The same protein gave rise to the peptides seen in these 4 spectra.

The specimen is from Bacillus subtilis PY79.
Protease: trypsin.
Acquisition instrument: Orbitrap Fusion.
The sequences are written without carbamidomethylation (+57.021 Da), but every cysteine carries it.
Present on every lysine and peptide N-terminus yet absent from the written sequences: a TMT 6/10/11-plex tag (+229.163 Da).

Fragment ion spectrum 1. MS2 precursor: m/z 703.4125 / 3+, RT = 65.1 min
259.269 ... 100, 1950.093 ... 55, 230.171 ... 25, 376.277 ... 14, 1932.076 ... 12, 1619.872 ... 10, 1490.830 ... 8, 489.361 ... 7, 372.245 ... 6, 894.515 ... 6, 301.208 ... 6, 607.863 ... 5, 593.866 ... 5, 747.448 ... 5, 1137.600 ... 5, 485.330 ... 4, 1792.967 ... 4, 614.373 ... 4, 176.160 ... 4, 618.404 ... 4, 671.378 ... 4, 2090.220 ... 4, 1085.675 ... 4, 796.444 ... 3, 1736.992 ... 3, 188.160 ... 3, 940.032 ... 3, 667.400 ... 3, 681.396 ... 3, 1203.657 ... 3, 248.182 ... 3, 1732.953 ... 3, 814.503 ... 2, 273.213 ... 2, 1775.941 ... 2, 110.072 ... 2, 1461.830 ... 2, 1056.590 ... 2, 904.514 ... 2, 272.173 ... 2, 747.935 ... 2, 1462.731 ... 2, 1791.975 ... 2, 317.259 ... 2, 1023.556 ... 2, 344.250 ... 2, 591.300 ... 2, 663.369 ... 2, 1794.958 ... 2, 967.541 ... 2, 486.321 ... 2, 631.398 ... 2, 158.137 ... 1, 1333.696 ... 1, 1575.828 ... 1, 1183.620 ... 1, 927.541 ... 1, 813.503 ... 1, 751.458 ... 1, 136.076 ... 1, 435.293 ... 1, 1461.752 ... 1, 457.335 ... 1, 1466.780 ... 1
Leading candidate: AAIEKNEFEEIK, very strong, 99%
Labelled peaks:
376.277: y1
489.361: y2
618.404: y3
747.448: y4
894.515: y5
1023.556: y6
1137.600: y7
747.935: y8++
1736.992: y10
904.514: y11++
301.208: b1
372.245: b2
485.330: b3
614.373: b4
486.321: b5++
1085.675: b6
607.863: b7++
681.396: b8++
1490.830: b9
1619.872: b10
1732.953: b11
273.213: a1
344.250: a2
457.335: a3
230.171: whole tag

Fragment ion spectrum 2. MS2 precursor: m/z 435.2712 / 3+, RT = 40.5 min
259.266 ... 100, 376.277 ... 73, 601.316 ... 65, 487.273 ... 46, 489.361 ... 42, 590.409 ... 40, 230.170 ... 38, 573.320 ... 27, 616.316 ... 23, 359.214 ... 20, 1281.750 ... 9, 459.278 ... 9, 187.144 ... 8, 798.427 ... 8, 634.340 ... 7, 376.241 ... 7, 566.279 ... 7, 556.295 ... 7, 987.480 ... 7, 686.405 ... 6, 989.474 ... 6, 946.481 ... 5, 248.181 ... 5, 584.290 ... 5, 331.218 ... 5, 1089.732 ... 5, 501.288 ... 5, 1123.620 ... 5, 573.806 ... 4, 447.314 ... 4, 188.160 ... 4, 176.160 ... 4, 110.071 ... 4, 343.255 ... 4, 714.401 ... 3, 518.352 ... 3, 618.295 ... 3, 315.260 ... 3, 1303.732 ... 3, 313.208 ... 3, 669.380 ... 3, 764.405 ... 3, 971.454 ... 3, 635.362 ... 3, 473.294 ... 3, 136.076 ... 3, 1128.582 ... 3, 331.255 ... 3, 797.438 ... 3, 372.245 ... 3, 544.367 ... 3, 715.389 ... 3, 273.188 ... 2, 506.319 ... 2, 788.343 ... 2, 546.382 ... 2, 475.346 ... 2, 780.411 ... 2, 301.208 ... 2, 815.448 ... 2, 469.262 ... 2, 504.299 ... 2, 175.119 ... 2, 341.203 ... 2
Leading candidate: EQNITIK, very strong, 99%
Labelled peaks:
376.277: y1
489.361: y2
590.409: y3
359.214: b1
487.273: b2
601.316: b3
714.401: b4
815.448: b5
469.262: b2-H2O
584.290: b3-NH3
797.438: b5-H2O
798.427: b5-NH3
331.218: a1
459.278: a2
573.320: a3
686.405: a4
230.170: whole tag

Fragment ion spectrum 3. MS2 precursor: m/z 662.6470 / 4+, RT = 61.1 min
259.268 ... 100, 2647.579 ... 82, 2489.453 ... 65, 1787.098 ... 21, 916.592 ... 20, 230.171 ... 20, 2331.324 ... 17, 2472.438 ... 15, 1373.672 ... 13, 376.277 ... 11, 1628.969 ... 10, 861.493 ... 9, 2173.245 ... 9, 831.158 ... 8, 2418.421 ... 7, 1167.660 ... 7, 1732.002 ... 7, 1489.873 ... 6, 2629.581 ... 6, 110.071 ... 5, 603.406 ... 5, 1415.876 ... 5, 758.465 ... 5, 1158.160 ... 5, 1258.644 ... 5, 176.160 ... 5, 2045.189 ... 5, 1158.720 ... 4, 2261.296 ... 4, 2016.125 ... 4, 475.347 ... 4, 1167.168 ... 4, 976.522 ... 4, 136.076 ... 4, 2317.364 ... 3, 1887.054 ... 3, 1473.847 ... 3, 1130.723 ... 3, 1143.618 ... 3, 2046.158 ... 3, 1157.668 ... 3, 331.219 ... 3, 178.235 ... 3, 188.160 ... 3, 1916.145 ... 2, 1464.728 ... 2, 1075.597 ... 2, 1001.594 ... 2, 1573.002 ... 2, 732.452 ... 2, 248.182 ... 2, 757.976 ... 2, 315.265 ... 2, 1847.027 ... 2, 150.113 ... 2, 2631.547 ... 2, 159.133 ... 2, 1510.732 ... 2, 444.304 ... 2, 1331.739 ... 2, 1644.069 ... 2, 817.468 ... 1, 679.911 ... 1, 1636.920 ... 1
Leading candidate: TLKDLEGKVDEEQVK, very strong, 99%
Labelled peaks:
376.277: y1
475.347: y2
603.406: y3
732.452: y4
861.493: y5
976.522: y6
1075.597: y7
1489.873: y9
1732.002: y11
1847.027: y12
2317.364: y14
331.219: b1
444.304: b2
916.592: b4
1158.720: b6
1573.002: b8
1787.098: b10
1916.145: b11
2045.189: b12
2173.245: b13
1130.723: a6
2647.579: precursor
230.171: whole tag
Another precursor seems to contribute: KYYDDDDHYYDFVESYKK (5+), giving b5 1143.618, b6 1258.644, b7 1373.672, y8 1473.847, b8 1510.732

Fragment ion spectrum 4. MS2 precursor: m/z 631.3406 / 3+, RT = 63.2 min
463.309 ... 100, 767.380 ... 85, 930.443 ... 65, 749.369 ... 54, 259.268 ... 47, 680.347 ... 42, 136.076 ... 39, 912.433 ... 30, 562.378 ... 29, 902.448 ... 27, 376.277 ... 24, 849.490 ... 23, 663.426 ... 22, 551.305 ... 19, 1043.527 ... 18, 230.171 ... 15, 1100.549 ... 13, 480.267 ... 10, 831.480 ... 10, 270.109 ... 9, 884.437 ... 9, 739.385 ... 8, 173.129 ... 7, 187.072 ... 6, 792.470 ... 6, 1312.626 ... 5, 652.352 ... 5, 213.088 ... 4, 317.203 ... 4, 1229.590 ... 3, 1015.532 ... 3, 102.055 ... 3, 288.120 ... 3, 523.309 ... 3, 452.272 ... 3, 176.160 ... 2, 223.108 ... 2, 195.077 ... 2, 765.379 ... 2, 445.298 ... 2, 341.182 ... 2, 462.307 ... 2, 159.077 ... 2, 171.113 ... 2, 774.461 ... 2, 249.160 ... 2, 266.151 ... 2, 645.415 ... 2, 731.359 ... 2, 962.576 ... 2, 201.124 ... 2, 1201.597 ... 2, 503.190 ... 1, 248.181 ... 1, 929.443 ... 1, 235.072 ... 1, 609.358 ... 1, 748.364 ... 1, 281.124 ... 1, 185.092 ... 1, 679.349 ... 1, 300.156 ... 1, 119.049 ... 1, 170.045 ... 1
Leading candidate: SYAESYLGETVSK, very strong, 99%
Labelled peaks:
376.277: y1
463.309: y2
562.378: y3
663.426: y4
792.470: y5
849.490: y6
962.576: y7
317.203: b1
480.267: b2
551.305: b3
680.347: b4
767.380: b5
930.443: b6
1043.527: b7
1100.549: b8
1229.590: b9
445.298: y2-H2O
645.415: y4-H2O
774.461: y5-H2O
831.480: y6-H2O
749.369: b5-H2O
912.433: b6-H2O
1312.626: b10-H2O
452.272: a2
523.309: a3
652.352: a4
739.385: a5
902.448: a6
1015.532: a7
1201.597: a9
159.077: internal-GE-CO
171.113: internal-LG
173.129: internal-TV-CO
187.072: internal-GE
201.124: internal-TV
270.109: internal-AES-H2O
288.120: internal-AES
300.156: internal-LGE
102.055: Imm-E
136.076: Imm-Y
230.171: whole tag

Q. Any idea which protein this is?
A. Chaperone protein DnaK (dnaK, P17820).

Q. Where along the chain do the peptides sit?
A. SYAESYLGETVSK (99-111), EQNITIK (466-472), TLKDLEGKVDEEQVK (519-533), AAIEKNEFEEIK (544-555).

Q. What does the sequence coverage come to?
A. A total of 47 of 611 residues (8%).